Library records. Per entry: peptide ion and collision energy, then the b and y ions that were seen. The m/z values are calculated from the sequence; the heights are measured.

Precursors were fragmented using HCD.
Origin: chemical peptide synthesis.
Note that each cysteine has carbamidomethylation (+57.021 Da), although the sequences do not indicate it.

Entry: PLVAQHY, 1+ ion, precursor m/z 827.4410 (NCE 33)
(182.081 0.04) <y1>,(211.144 0.56) <b2>,(310.213 0.42) <b3>,(319.140 1.00) <y2>,(381.250 0.35) <b4>
(447.199 0.15) <y3>,(509.308 0.42) <b5>,(518.236 0.32) <y4>,(617.304 0.15) <y5>,(646.367 0.54) <b6>
(730.388 0.09) <y6>

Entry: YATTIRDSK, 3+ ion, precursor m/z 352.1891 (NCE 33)
(147.113 0.50) <y1>,(234.145 0.86) <y2>,(235.108 0.09) <b2>,(349.172 0.09) <y3>,(360.206 0.14) <y6++>
(410.730 0.23) <y7++>,(446.248 0.09) <y8++>,(505.273 0.27) <y4>,(618.357 0.64) <y5>,(719.405 1.00) <y6>
(820.452 0.18) <y7>

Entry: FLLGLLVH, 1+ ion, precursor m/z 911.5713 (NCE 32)
(156.077 0.78) <y1>,(255.145 0.64) <y2>,(261.160 0.22) <b2>,(368.229 0.38) <y3>,(374.244 0.11) <b3>
(431.265 0.73) <b4>,(481.313 0.07) <y4>,(538.335 0.22) <y5>,(544.349 1.00) <b5>,(651.419 0.21) <y6>
(657.433 0.47) <b6>,(756.502 0.13) <b7>

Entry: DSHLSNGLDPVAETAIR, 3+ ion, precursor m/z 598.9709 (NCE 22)
(175.119 0.02) <y1>,(288.203 0.03) <y2>,(330.687 0.01) <y6++>,(359.240 0.03) <y3>,(412.698 0.05) <b8++>
(428.748 1.00) <y8++>,(453.209 0.03) <b4>,(460.288 0.08) <y4>,(470.212 0.21) <b9++>,(486.261 0.22) <y9++>
(518.738 0.20) <b10++>,(540.241 0.02) <b5>,(568.273 0.10) <b11++>,(589.330 0.16) <y5>,(603.791 0.08) <b12++>
(654.284 0.03) <b6>,(660.367 0.42) <y6>,(668.312 0.03) <b13++>,(711.306 0.12) <b7>,(718.836 0.02) <b14++>
(759.436 0.08) <y7>,(824.390 0.18) <b8>,(856.489 0.34) <y8>,(939.417 0.62) <b9>,(971.516 0.12) <y9>
(1135.538 0.02) <b11>

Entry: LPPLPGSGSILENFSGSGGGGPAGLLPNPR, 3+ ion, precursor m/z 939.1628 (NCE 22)
(211.144 0.05) <b2>,(272.172 0.22) <y2>,(308.197 0.07) <b3>,(386.215 0.02) <y3>,(421.281 0.48) <b4>
(467.777 0.20) <y9++>,(483.267 1.00) <y4>,(496.288 0.08) <y10++>,(524.799 0.03) <y11++>,(553.309 0.06) <y12++>
(575.355 0.02) <b6>,(581.820 0.08) <y13++>,(596.352 0.41) <y5>,(625.336 0.05) <y14++>,(653.847 0.09) <y15++>
(662.387 0.03) <b7>,(697.363 0.07) <y16++>,(709.436 0.07) <y6>,(719.409 0.01) <b8>,(766.457 0.20) <y7>
(770.897 0.04) <y17++>,(806.441 0.03) <b9>,(827.918 0.05) <y18++>,(837.494 0.01) <y8>,(919.525 0.14) <b10>
(934.547 0.20) <y9>,(948.982 0.02) <y20++>,(991.568 0.08) <y10>,(1032.609 0.12) <b11>,(1048.590 0.08) <y11>
(1105.611 0.07) <y12>,(1149.577 0.01) <y25++>,(1161.651 0.11) <b12>,(1162.633 0.15) <y13>,(1198.104 0.11) <y26++>
(1249.665 0.02) <y14>,(1275.694 0.06) <b13>,(1303.172 0.02) <y28++>,(1306.686 0.04) <y15>,(1393.718 0.04) <y16>
(1422.763 0.06) <b14>,(1509.795 0.05) <b15>,(1566.816 0.02) <b16>,(1653.848 0.03) <b17>,(1654.830 0.03) <y18>
(1710.870 0.02) <b18>,(1767.891 0.02) <b19>,(1881.934 0.04) <b21>

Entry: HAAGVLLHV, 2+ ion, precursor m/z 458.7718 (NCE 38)
(118.086 0.05) <y1>,(209.103 0.75) <b2>,(255.145 1.00) <y2>,(280.140 0.08) <b3>,(337.162 0.16) <b4>
(368.229 0.12) <y3>,(400.232 0.02) <b8++>,(436.230 0.49) <b5>,(481.313 0.04) <y4>,(549.314 0.55) <b6>
(637.403 0.02) <y6>,(662.398 0.19) <b7>,(708.440 0.03) <y7>,(779.477 0.03) <y8>

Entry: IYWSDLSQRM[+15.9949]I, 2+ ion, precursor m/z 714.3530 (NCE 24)
(277.155 0.53) <b2>,(279.137 0.09) <y2>,(435.238 0.14) <y3>,(463.234 0.18) <b3>,(550.266 0.08) <b4>
(563.297 0.14) <y4>,(575.288 0.06) <b9++>,(576.279 0.99) <y9++>,(648.806 0.33) <b10++>,(650.329 0.53) <y5>
(657.811 0.26) <y10++>,(665.293 0.15) <b5>,(763.413 0.26) <y6>,(778.377 0.14) <b6>,(865.409 0.03) <b7>
(878.440 0.38) <y7>,(965.472 0.84) <y8>,(993.468 0.02) <b8>,(1149.569 0.10) <b9>,(1151.551 1.00) <y9>
(1314.615 0.10) <y10>

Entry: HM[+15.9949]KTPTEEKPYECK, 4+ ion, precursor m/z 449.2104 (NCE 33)
(147.113 0.13) <y1>,(207.102 0.02) <b3++>,(257.626 0.10) <b4++>,(285.102 0.24) <b2>,(306.152 0.03) <b5++>
(307.143 0.55) <y2>,(348.655 0.50) <y5++>,(356.676 0.03) <b6++>,(399.197 0.02) <b10+++>,(412.702 0.08) <y6++>
(413.197 0.26) <b3>,(421.197 0.02) <b7++>,(427.532 0.49) <y10+++>,(436.186 0.21) <y3>,(461.215 0.03) <y11+++>
(477.223 0.09) <y7++>,(485.719 0.05) <b8++>,(496.566 0.02) <b12+++>,(514.244 0.06) <b4>,(541.745 0.09) <y8++>
(549.766 0.06) <b9++>,(549.910 0.05) <b13+++>,(552.925 0.01) <y13+++>,(592.269 0.48) <y9++>,(599.249 0.37) <y4>
(640.795 0.49) <y10++>,(691.319 0.11) <y11++>,(696.302 1.00) <y5>,(712.345 0.03) <b6>,(744.345 0.02) <b12++>
(824.397 0.12) <y6>,(953.440 0.09) <y7>,(970.430 0.02) <b8>,(1082.482 0.07) <y8>,(1183.530 0.07) <y9>

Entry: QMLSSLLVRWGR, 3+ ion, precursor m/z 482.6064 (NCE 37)
(175.119 0.14) <y1>,(232.140 0.03) <y2>,(260.106 0.02) <b2>,(337.198 0.03) <y5++>,(393.740 0.08) <y6++>
(418.220 0.13) <y3>,(450.282 0.09) <y7++>,(493.798 0.32) <y8++>,(537.314 1.00) <y9++>,(574.321 0.03) <y4>
(593.856 0.82) <y10++>,(636.350 0.01) <b11++>,(659.377 0.15) <y11++>,(673.389 0.03) <y5>,(786.473 0.02) <y6>
(1073.621 0.02) <y9>

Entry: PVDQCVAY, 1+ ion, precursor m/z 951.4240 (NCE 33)
(182.081 0.02) <y1>,(197.128 0.32) <b2>,(253.118 0.02) <y2>,(312.155 1.00) <b3>,(440.214 0.85) <b4>
(512.217 0.03) <y4>,(600.245 0.85) <b5>,(699.313 0.26) <b6>,(770.350 0.13) <b7>

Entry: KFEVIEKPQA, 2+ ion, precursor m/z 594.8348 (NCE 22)
(276.171 0.31) <b2>,(315.166 0.42) <y3>,(405.213 0.20) <b3>,(443.261 0.18) <y4>,(504.282 0.31) <b4>
(530.787 0.10) <y9++>,(550.311 0.16) <b9++>,(572.304 0.36) <y5>,(617.366 0.30) <b5>,(685.388 0.51) <y6>
(746.408 0.25) <b6>,(784.456 0.38) <y7>,(874.503 0.37) <b7>,(913.499 0.63) <y8>,(1060.567 1.00) <y9>

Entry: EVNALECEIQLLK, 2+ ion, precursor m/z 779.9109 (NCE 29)
(147.113 0.41) <y1>,(229.118 0.19) <b2>,(260.197 0.24) <y2>,(343.161 0.31) <b3>,(373.281 0.19) <y3>
(414.198 0.37) <b4>,(501.340 0.27) <y4>,(527.282 0.06) <b5>,(573.315 0.04) <y9++>,(614.424 0.22) <y5>
(743.466 0.25) <y6>,(903.497 0.80) <y7>,(1032.539 1.00) <y8>,(1145.623 0.72) <y9>,(1216.661 0.26) <y10>
(1330.703 0.32) <y11>

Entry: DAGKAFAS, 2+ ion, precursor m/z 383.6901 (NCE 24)
(106.050 0.51) <y1>,(177.087 0.14) <y2>,(187.071 0.42) <b2>,(244.093 0.01) <b3>,(295.650 0.03) <b6++>
(324.155 0.01) <y3>,(326.177 0.07) <y7++>,(331.169 0.07) <b7++>,(372.188 0.02) <b4>,(395.193 0.02) <y4>
(443.225 0.07) <b5>,(523.287 0.05) <y5>,(580.309 1.00) <y6>,(590.293 0.27) <b6>,(651.346 0.04) <y7>
(661.330 0.33) <b7>

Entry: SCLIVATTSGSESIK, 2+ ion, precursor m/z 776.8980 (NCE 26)
(147.113 0.14) <y1>,(248.070 0.54) <b2>,(260.197 0.06) <y2>,(361.154 0.92) <b3>,(474.238 0.44) <b4>
(476.271 0.03) <y4>,(573.307 0.17) <b5>,(620.325 0.11) <y6>,(644.344 0.13) <b6>,(707.357 0.20) <y7>
(745.391 0.06) <b7>,(808.405 0.26) <y8>,(909.452 0.47) <y9>,(980.490 1.00) <y10>,(1079.558 0.94) <y11>
(1192.642 0.28) <y12>,(1305.726 0.15) <y13>